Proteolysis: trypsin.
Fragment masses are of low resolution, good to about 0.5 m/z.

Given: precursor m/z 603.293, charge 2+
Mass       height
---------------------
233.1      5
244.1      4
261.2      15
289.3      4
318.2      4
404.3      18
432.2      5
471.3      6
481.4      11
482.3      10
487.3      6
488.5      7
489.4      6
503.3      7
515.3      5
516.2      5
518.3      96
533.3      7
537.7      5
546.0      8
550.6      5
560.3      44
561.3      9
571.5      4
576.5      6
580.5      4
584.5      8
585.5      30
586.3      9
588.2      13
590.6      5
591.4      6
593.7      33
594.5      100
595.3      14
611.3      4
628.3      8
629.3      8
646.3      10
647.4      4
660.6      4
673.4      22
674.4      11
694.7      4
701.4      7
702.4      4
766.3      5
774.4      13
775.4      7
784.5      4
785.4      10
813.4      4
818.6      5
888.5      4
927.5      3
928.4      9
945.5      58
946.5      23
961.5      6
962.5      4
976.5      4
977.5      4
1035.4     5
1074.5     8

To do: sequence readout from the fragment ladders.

The precursor ion at m/z 603.293 carries charge 2+, so its neutral mass is 1204.571 Da.

From a start of water plus a proton (19.018), the y ions read from the C-terminal end:
y? 289.3: +270.3 = a mass that would fit N + R
y? 404.3: +115.0 = D
y? 503.3: +99.0 = V
y? 560.3: +57.0 = G
y? 673.4: +113.1 = L/I
y? 774.4: +101.0 = T
y? 888.5: +114.1 = N
y? 945.5: +57.0 = G
y? 1074.5: +129.0 = E
Beyond the last y ion, up to the whole peptide (MH+): 131.1 = M

Start at 1.007 (a proton) and follow the b series from the N-terminus:
b2 261.2: +260.2 = a mass that would fit E + M, or F + L/I, or L/I + M(+15.99), or P + Y
b3 318.2: +57.0 = G
b4 432.2: +114.0 = N
b5 533.3: +101.1 = T
b6 646.3: +113.0 = L/I

Reading, N- to C-terminus: MEGNTLGVD[270.3 Da] (unresolved stretches are given as masses). Each L may be isoleucine.

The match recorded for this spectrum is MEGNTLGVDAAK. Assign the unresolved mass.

AAK accounts for the 270.3 gap (calc. 270.169).
Total: 1204.576 Da calculated, 1204.571 Da from the precursor.

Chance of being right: 0.99
Fragment matches: 289.3 y3, 404.3 y4, 503.3 y5, 560.3 y6, 673.4 y7, 774.4 y8, 888.5 y9, 945.5 y10, 1074.5 y11, 261.2 b2, 318.2 b3, 432.2 b4, 533.3 b5, 646.3 b6, 927.5 y10-H2O, 928.4 y10-NH3, 515.3 b5-H2O, 628.3 b6-H2O, 629.3 b6-NH3, 784.5 b8-H2O, 785.4 b8-NH3, 233.1 a2, 594.5 prec-H2O++, 561.3 y6 isotope, 647.4 b6 isotope, 674.4 y7 isotope, 775.4 y8 isotope, 946.5 y10 isotope